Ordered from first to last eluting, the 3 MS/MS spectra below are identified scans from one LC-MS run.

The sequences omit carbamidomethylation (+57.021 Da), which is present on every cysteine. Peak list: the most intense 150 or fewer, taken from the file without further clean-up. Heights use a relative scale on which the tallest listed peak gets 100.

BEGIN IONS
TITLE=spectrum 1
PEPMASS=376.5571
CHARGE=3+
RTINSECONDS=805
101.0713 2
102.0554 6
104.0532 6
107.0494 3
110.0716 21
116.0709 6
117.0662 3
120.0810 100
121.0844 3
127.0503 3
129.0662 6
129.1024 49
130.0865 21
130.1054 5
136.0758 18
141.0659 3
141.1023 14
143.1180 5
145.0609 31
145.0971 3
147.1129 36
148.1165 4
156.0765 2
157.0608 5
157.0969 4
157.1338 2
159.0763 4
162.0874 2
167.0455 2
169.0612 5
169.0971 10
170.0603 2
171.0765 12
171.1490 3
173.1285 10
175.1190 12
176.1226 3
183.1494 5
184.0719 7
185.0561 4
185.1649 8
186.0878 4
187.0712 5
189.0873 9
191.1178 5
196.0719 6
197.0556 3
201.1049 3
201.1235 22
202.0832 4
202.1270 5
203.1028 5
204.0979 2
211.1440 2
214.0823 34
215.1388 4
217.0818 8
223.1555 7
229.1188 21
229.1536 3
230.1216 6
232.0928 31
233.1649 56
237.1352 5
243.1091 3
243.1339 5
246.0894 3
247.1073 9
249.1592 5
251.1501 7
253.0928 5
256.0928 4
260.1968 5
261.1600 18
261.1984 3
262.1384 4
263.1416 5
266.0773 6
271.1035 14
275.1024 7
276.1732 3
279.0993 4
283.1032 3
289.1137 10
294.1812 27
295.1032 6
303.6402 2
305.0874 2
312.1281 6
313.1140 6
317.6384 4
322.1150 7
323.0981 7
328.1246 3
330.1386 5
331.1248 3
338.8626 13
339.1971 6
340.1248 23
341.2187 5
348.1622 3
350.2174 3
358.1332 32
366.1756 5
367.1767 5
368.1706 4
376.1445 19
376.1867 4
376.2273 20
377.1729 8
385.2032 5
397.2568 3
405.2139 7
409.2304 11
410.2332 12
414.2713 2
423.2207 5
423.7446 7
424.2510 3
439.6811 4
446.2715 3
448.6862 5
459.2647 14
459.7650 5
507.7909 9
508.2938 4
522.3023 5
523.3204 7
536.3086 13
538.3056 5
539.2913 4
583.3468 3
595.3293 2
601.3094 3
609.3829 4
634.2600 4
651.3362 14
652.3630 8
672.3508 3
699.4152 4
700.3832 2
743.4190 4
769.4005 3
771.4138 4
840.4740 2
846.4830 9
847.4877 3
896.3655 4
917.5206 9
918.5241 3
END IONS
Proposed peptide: LPAFERPAVK
Certainty: very high, 99%
Monoisotopic mass: 1126.6499 Da | Bond coverage: 6 of 9 | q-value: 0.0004
Peaks accounted for: 120.08 is imm. F, 129.10 is y1-H2O, 147.11 is y1, 130.09 is y1-NH3, 459.26 is y8^2, 338.86 is y9^3, 917.52 is y8, 507.79 is y9^2, 846.48 is y7, 423.74 is y7^2, 339.20 is y9^3 iso1, 102.06 is imm. E, 130.11 is y1-H2O iso1, 459.77 is y8^2 iso1, 183.15 is a2, 148.12 is y1 iso1, 699.42 is y6, 508.29 is y9^2 iso1, 918.52 is y8 iso1, 121.08 is imm. F iso1, 847.49 is y7 iso1, 229.15 is y2-NH3, 211.14 is b2, 414.27 is y4

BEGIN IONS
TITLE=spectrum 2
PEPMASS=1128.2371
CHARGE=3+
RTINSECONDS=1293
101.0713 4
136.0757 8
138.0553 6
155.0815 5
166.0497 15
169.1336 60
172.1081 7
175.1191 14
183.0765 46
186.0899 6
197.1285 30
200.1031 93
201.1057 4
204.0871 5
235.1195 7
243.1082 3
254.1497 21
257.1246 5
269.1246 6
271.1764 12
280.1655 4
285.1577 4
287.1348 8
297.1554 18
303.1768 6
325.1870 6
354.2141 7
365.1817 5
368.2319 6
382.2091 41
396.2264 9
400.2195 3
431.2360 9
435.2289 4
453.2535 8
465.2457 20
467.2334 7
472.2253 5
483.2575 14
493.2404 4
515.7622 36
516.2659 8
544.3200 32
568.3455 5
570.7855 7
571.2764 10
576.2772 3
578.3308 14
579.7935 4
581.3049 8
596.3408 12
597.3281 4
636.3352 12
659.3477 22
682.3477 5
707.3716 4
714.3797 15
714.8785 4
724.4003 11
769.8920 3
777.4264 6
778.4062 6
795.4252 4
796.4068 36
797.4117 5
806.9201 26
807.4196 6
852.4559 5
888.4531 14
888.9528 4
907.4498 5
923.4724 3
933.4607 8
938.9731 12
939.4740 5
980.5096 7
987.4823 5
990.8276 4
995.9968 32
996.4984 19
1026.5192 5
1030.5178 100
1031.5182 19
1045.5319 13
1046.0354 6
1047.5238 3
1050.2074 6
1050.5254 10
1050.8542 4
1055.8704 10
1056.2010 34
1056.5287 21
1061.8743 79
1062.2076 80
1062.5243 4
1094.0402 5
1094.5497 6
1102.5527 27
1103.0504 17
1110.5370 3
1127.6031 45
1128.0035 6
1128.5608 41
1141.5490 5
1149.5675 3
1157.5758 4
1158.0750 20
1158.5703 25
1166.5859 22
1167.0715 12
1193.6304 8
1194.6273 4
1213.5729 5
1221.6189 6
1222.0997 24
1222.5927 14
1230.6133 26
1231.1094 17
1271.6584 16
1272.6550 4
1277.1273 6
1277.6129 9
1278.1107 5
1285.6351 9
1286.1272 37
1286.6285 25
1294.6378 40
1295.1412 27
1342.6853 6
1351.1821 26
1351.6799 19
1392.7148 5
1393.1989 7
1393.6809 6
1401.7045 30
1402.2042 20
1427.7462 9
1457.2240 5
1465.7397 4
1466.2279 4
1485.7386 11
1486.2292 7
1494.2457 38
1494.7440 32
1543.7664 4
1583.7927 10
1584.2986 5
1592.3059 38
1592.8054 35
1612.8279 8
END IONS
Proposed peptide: AQPVGQTIQQQNVNTYGQGVLQPHHDLQQR
Certainty: very high, 99%
Monoisotopic mass: 3381.6926 Da | Bond coverage: 27 of 29 | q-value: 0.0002
Peaks accounted for: 1030.52 is y8, 200.10 is b2, 1062.21 is y28^3 iso1, 1061.87 is y28^3, 169.13 is internal PV-CO, 183.08 is b2-NH3, 382.21 is internal QPVG, 1294.64 is y22^2, 1494.25 is y26^2, 1592.31 is y28^2, 1286.13 is y22-NH3^2, 515.76 is y8^2, 796.41 is y6, 1592.81 is y28^2 iso1, 544.32 is y4, 996.00 is y17^2, 1494.74 is y26^2 iso1, 197.13 is internal PV, 1401.70 is y24^2, 1295.14 is y22^2 iso1, 1102.55 is y19^2, 1230.61 is y21^2, 1351.18 is y23^2, 806.92 is y14^2, 1286.63 is y22-NH3^2 iso1, 1158.57 is y20-NH3^2 iso1, 1222.10 is y21-NH3^2, 1166.59 is y20^2, 659.35 is y5, 254.15 is internal PVG, 1402.20 is y24^2 iso1, 1158.08 is y20-NH3^2, 1351.68 is y23^2 iso1, 1031.52 is y8 iso1, 996.50 is y17^2 iso1, 297.16 is b3, 1103.05 is y19^2 iso1, 1231.11 is y21^2 iso1, 1271.66 is y10, 714.38 is y12^2, 1222.59 is y21-NH3^2 iso1, 483.26 is internal PVGQT, 175.12 is y1, 888.45 is y15^2, 1045.53 is y18^2, 596.34 is internal PVGQTI, 938.97 is y16^2, 636.34 is y10^2, 1485.74 is y26-NH3^2, 1583.79 is y28-NH3^2, 571.28 is y9-NH3^2, 1285.64 is b24-NH3^2, 1427.75 is y12, 431.24 is y3, 396.23 is b4, 933.46 is y7, 136.08 is imm. Y, 581.30 is b6, 287.13 is internal GQT, 1612.83 is y14, 516.27 is y8^2 iso1, 1486.23 is y26-NH3^2 iso1, 570.79 is y9-H2O^2, 1393.20 is y24-NH3^2, 467.23 is y7^2, 172.11 is a2, 235.12 is internal PH, 807.42 is y14^2 iso1, 1046.04 is y18^2 iso1, 269.12 is internal GQT-H2O, 1094.55 is y19-NH3^2 iso1, 303.18 is y2, 777.43 is b8-H2O, 368.23 is a4, 778.41 is y13^2, 325.19 is internal QPV, 1584.30 is y28-NH3^2 iso1, 682.35 is b7, 1094.04 is y19-NH3^2, 939.47 is y16^2 iso1, 987.48 is y17-NH3^2, 1457.22 is y25-NH3^2, 1141.55 is y9-NH3, 797.41 is y6 iso1, 1392.71 is b13, 257.12 is internal QQ, 1543.77 is y27^2, 101.07 is imm. Q, 714.88 is y12^2 iso1, 1465.74 is y25^2, 1272.66 is y10 iso1, 201.11 is b2 iso1, 285.16 is internal VGQ, 888.95 is y15^2 iso1, 1157.58 is y20-H2O^2, 579.79 is y9^2, 243.11 is internal QN, 769.89 is y13-NH3^2, 400.22 is internal GQTI

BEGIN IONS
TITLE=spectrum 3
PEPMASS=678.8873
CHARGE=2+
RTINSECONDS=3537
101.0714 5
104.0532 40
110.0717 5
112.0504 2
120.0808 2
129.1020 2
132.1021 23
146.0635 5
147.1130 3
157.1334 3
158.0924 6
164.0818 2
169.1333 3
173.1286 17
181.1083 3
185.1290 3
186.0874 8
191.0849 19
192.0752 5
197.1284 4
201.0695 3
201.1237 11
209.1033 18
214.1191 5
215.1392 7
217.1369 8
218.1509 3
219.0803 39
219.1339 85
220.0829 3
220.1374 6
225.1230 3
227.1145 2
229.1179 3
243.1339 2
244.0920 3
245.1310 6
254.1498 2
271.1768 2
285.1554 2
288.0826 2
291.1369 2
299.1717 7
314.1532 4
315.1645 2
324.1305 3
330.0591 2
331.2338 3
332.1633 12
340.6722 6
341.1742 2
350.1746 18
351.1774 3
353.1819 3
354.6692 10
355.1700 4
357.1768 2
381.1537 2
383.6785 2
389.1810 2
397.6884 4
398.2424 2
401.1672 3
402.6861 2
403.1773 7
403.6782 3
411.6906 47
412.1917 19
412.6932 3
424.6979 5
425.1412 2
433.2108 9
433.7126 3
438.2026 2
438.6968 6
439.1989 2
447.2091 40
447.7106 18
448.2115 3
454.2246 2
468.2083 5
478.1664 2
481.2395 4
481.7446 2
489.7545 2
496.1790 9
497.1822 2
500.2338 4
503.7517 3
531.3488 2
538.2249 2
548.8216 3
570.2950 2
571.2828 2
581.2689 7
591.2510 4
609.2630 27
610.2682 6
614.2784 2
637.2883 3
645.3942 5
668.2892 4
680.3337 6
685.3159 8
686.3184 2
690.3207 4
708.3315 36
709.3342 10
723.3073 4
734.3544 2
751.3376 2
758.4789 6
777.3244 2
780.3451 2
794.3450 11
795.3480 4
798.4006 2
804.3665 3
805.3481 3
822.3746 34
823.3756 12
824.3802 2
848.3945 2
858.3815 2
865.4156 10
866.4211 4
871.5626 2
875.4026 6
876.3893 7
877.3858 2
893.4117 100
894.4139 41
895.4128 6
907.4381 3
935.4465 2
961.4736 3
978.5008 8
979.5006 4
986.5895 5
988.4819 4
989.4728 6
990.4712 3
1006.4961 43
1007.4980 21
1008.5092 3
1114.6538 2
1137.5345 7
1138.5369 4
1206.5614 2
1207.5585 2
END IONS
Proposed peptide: ELQDLLNSILAK
Certainty: high, 90%
Monoisotopic mass: 1355.7660 Da | Bond coverage: 9 of 11 | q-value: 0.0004
Peaks accounted for: 201.12 is y2-NH3, 215.14 is a2, 758.48 is y7, 468.21 is b4-H2O, 645.39 is y6, 986.59 is y9, 101.07 is imm. Q, 353.18 is b3-H2O, 331.23 is y3, 225.12 is b2-H2O, 218.15 is y2, 548.82 is y10-H2O^2, 147.11 is y1, 871.56 is y8, 243.13 is b2, 531.35 is y5, 1114.65 is y10, 129.10 is y1-H2O

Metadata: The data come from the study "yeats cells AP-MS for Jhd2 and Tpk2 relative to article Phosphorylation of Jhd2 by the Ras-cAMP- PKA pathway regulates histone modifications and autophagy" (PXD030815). Species: Saccharomyces cerevisiae. Sample details: material: affinity-purified protein complexes from cell lysate; medium: YPD rich medium; time: grown to OD600 1.0; extract: anti-FLAG or IgG bead affinity purification, on-bead trypsin digest. The protease here was trypsin. Acquisition: HCD on Q Exactive HF.